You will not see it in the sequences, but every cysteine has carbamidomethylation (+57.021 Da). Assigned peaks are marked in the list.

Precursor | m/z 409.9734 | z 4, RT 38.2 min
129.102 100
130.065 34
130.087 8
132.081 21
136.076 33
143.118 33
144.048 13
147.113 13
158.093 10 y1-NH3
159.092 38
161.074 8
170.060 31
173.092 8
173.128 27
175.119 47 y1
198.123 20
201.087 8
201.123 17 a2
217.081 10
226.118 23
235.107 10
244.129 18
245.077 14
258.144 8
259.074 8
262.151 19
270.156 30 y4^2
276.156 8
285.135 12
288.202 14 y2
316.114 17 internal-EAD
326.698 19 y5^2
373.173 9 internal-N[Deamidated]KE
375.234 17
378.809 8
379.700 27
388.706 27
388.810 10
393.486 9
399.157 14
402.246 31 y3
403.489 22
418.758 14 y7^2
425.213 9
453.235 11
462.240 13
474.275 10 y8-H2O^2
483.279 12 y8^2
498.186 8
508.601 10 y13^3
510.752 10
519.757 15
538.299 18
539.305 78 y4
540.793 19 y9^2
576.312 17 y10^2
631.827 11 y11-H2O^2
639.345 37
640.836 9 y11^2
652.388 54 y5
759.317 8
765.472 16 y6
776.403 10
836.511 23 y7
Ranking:
#1 LN[Deamidated]KEADEALLHNLR [0.90]
#2 LNKEADEALLHNLR with an M+1 precursor [0.05]
The 1 Da shift has two readings: isotope or deamidation.
Calculated monoisotopic mass: 1635.8580 Da
Precursor error: +3.9 ppm
Matched intensity: 37%
Cleavages seen: 12 of 13
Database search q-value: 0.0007
Protein match: Filensin (BFSP1, Q12934)
Position in protein: 144-157
Taxon: Homo sapiens
Residues the ladder does not order: N2-K3

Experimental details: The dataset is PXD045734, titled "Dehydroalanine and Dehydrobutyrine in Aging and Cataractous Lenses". The sample was prepared from Homo sapiens. Sample conditions: material: lens fiber cells; extract: urea-insoluble fraction; lens region: inner nucleus. The digesting enzyme was trypsin. Note that the data were acquired on Q Exactive with HCD fragmentation.